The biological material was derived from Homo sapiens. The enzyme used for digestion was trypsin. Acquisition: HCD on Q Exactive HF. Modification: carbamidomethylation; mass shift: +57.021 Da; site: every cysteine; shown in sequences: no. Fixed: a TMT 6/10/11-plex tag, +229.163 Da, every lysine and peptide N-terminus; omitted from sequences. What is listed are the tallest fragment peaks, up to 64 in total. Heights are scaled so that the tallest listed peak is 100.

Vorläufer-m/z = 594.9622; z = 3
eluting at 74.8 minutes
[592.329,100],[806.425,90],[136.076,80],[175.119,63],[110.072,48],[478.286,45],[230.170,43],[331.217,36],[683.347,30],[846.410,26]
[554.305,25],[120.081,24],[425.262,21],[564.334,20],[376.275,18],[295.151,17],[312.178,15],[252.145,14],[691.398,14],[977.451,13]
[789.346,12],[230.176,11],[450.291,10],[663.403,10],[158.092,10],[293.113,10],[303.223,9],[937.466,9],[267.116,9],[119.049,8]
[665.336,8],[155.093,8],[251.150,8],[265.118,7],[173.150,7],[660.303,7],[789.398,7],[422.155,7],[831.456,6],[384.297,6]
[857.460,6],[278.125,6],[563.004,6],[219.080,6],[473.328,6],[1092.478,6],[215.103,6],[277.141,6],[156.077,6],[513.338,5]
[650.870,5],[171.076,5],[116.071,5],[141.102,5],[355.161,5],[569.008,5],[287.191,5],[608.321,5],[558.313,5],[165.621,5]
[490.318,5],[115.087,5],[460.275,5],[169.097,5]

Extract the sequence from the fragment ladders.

Precursor (3+) at m/z 594.9622: neutral mass 1781.865 Da.

y series, read from the C-terminus, beginning at water plus a proton (19.018):
y1 175.119: +156.101 = R
y2 312.178: +137.059 = H
y3 425.262: +113.084 = L/I
y4 554.305: +129.043 = E
y5 683.347: +129.042 = E
y6 846.410: +163.063 = Y
y7 977.451: +131.041 = M
y8 1092.478: +115.027 = D
Last y -> MH+ (whole peptide): 690.39 = an unresolved gap

b ladder from the N-terminus, baseline proton = 1.007:
b1 331.217: +330.210 = T with the terminal +229.16
b2 478.286: +147.069 = F
b3 592.329: +114.043 = N
b4 691.398: +99.069 = V
b5 806.425: +115.027 = D
b6 937.466: +131.041 = M

The match is the peptide TFNVDMYEEIHR. Its calculated mass is 1781.861 Da. These steps cannot tell L from I.

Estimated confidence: secure, 99%
Fragment annotation: 110.072 immonium H, 120.081 immonium F, 136.076 immonium Y, 158.092 y1-NH3, 175.119 y1, 215.103 int(VD), 230.170 cleaved tag, 251.150 int(IH), 265.118 int(YE-CO), 293.113 int(YE), 295.151 y2-NH3, 303.223 a1, 312.178 y2, 331.217 b1, 422.155 int(YEE), 425.262 y3, 450.291 a2, 460.275 b2-H2O, 478.286 b2, 554.305 y4, 564.334 a3, 592.329 b3, 663.403 a4, 665.336 y5-H2O, 683.347 y5, 691.398 b4, 789.398 b5-NH3, 806.425 b5, 846.410 y6, 937.466 b6, 977.451 y7, 1092.478 y8